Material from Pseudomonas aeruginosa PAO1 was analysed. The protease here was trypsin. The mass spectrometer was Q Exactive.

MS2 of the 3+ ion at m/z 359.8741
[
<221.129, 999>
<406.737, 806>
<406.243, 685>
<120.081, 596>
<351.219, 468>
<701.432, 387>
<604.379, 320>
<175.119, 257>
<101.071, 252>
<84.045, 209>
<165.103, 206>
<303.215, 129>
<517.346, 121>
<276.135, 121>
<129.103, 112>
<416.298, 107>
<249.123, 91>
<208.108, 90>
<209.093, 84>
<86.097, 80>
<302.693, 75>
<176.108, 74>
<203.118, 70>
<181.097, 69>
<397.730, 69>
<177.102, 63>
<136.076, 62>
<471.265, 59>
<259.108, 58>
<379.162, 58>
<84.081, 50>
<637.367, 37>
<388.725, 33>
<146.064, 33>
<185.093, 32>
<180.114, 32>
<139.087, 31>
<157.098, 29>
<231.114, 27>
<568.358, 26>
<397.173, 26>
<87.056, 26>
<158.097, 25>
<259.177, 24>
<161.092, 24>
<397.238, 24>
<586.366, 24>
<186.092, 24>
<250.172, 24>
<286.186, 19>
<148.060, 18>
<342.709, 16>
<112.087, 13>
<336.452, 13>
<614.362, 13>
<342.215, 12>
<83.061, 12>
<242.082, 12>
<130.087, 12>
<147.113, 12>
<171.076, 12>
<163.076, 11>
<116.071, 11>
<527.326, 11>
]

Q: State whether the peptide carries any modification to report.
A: Modifications to report: none.

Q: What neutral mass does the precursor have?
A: 1076.600 Da. Working: subtract the proton mass 1.00728 from the m/z, then multiply by 3.

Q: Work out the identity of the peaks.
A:
221.129: a2
406.737: y7-NH3++
406.243: y7-H2O++
120.081: F immonium
351.219: y6++
701.432: y6
604.379: y5
175.119: y1
101.071: Q immonium
84.045: Q-NH3 immonium
303.215: y2
517.346: y4
276.135: int(FQ)
416.298: y3
249.123: b2
86.097: L/I immonium
302.693: y5++
84.081: K-NH3 immonium
185.093: int(PS)
157.098: int(PS-CO)
231.114: b2-H2O
259.177: y4++
586.366: y5-H2O
250.172: y4-H2O++
286.186: y2-NH3
342.709: y6-NH3++
112.087: R-NH3 immonium
342.215: y6-H2O++

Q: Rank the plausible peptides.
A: TFQPSTLKR
P(correct): 99%

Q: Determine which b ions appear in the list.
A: b2.

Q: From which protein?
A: Large ribosomal subunit protein bL34 (rpmH, P29436), residues 4 to 12.

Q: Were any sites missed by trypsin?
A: 1, C-terminal to K8.

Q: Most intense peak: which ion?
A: Peak m/z 221.129 -> a2: the first 2 residues (TF), charge 1+, minus CO.